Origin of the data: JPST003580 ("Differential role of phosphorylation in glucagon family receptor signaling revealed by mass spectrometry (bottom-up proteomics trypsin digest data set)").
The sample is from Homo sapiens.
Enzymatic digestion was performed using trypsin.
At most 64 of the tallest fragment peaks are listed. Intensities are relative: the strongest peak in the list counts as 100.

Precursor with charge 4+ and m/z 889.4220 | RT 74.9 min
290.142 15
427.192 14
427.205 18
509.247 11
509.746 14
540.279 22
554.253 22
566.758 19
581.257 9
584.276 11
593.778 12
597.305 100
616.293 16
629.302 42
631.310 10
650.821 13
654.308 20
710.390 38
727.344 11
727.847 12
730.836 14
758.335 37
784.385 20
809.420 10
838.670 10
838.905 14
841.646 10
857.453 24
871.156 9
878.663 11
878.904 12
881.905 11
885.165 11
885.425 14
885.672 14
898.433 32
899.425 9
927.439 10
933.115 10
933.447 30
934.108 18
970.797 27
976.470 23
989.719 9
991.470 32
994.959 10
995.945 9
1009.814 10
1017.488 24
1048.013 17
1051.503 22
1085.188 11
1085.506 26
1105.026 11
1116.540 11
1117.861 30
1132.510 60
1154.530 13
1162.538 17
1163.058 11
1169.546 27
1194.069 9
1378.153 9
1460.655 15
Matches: {"(+57.02)-FPNNVEPVTNHFITQWLNDVDC(+57.02)FLGLHDR": 0.70}
Annotation:
290.142 15 y2
427.192 14 unassigned
427.205 18 y3
509.247 11 y8²⁺
509.746 14 y8²⁺ 13C
540.279 22 y4
554.253 22 internal PNNVE
566.758 19 y9²⁺
581.257 9 unassigned
584.276 11 unassigned
593.778 12 unassigned
597.305 100 y5
616.293 16 y10²⁺
629.302 42 b5
631.310 10 unassigned
650.821 13 unassigned
654.308 20 unassigned
710.390 38 y6
727.344 11 b12²⁺
727.847 12 b12²⁺ 13C
730.836 14 y12²⁺
758.335 37 b6
784.385 20 unassigned
809.420 10 unassigned
838.670 10 unassigned
838.905 14 unassigned
841.646 10 unassigned
857.453 24 y7
871.156 9 unassigned
878.663 11 unassigned
878.904 12 unassigned
881.905 11 unassigned
885.165 11 p-NH3⁴⁺
885.425 14 unassigned
885.672 14 unassigned
898.433 32 b15²⁺
899.425 9 unassigned
927.439 10 unassigned
933.115 10 y23³⁺
933.447 30 y23³⁺ 13C
934.108 18 unassigned
970.797 27 unassigned
976.470 23 unassigned
989.719 9 unassigned
991.470 32 b16²⁺
994.959 10 y16²⁺
995.945 9 unassigned
1009.814 10 unassigned
1017.488 24 y8
1048.013 17 b17²⁺
1051.503 22 y17²⁺
1085.188 11 y27³⁺
1085.506 26 unassigned
1105.026 11 b18²⁺
1116.540 11 y18-NH3²⁺
1117.861 30 unassigned
1132.510 60 y9
1154.530 13 unassigned
1162.538 17 b19²⁺
1163.058 11 unassigned
1169.546 27 b10
1194.069 9 unassigned
1378.153 9 unassigned
1460.655 15 y12